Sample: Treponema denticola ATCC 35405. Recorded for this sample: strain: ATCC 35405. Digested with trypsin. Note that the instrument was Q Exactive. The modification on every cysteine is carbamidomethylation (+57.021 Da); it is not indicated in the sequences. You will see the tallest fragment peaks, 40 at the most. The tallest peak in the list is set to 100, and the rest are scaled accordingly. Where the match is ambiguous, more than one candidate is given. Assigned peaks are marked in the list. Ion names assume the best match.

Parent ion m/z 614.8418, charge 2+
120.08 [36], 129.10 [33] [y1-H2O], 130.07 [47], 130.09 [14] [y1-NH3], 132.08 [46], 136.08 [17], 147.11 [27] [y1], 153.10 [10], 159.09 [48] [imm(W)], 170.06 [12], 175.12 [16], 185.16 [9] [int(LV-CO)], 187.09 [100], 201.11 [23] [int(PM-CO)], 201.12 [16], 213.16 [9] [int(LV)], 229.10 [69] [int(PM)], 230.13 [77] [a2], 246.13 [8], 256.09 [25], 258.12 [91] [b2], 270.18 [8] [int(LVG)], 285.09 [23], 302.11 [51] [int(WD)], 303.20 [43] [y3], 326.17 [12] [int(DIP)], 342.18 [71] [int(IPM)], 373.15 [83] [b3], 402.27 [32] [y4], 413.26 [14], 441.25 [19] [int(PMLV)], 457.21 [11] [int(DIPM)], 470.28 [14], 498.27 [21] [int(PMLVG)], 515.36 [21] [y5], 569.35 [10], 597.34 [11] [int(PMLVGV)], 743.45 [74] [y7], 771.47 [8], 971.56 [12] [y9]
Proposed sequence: AWDIPMLVGVK
Match probability: 99%
Modified residues: none; Chemical formula: C58H93N13O14S; Intensity explained: 68%; Bond coverage: 7 of 10; Source protein: Phosphoenolpyruvate-protein phosphotransferase (ptsI, Q73RK4); Protein positions: 205-215; Taxon: Treponema denticola; Order not shown by the fragments: A1-W2, P5-M6, G9-V10